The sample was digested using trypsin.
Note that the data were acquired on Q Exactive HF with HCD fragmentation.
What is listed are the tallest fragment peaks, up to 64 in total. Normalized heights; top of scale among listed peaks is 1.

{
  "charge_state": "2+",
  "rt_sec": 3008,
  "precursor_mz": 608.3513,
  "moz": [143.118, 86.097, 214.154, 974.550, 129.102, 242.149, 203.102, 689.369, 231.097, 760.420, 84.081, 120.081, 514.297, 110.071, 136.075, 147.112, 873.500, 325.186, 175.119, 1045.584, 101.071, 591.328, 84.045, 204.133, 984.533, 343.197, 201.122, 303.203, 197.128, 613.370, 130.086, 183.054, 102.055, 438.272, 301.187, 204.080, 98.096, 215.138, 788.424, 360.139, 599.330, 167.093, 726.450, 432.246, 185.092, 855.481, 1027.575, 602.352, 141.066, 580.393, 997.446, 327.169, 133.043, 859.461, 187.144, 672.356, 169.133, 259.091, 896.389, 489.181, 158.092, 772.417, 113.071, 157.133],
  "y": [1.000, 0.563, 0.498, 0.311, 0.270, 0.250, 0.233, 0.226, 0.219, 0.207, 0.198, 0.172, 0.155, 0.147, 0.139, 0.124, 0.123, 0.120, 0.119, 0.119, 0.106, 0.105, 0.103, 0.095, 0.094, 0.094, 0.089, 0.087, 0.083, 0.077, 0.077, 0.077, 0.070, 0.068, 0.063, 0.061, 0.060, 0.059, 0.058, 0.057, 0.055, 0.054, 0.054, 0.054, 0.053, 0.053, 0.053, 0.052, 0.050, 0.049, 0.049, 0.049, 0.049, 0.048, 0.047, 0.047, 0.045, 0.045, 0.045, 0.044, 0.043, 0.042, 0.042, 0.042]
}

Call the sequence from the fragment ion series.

The precursor at m/z 608.3513 with charge 2+ has a neutral mass of 1214.688 Da.

y ions read from the C-terminal end; the starting point is water plus a proton (19.018):
y1 147.112: +128.094 = K
y2 204.133: +57.021 = G
y3 303.203: +99.070 = V
y4 432.246: +129.043 = E
y6 602.352: +170.106 = a gap consistent with A + V, or G + L/I
y8 760.420: +158.068 = a gap consistent with A + S, or G + T
y9 873.500: +113.080 = L/I
y10 974.550: +101.050 = T
y11 1045.584: +71.034 = A
Step from the last y ion to MH+: 170.11 = L/I with the terminal +57.02

b series, N-terminal end first, starting from the mass of a proton (1.007):
b2 242.149: +241.142 = a gap consistent with L/I + Q
b3 343.197: +101.048 = T

Together the steps give (+57.02)-LATL<158.068><170.106>EVGK, with each open stretch written as its mass. Read L as L or I.

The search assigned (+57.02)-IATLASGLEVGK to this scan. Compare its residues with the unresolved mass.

The gap of 158.068 is AS, calculated 158.069.
The gap of 170.106 is GL, calculated 170.106.
The peptide's calculated mass is 1214.687 Da.

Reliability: 0.85
Annotation: immonium E-H2O at 84.05 | immonium K-NH3 at 84.08 | immonium L/I at 86.10 | immonium E at 102.06 | y1-H2O at 129.10 | y1-NH3 at 130.09 | a1 at 143.12 | y1 at 147.11 | TL-CO internal at 187.14 | TL-H2O internal at 197.13 | y2 at 204.13 | a2 at 214.15 | TL internal at 215.14 | b2 at 242.15 | y3 at 303.20 | b3-H2O at 325.19 | b3 at 343.20 | y4 at 432.25 | b4-H2O at 438.27 | y11-H2O++ at 514.30 | y6 at 602.35 | y7-NH3 at 672.36 | y8 at 760.42 | y9-H2O at 855.48 | y9 at 873.50 | y10 at 974.55 | y11-H2O at 1027.58 | y11 at 1045.58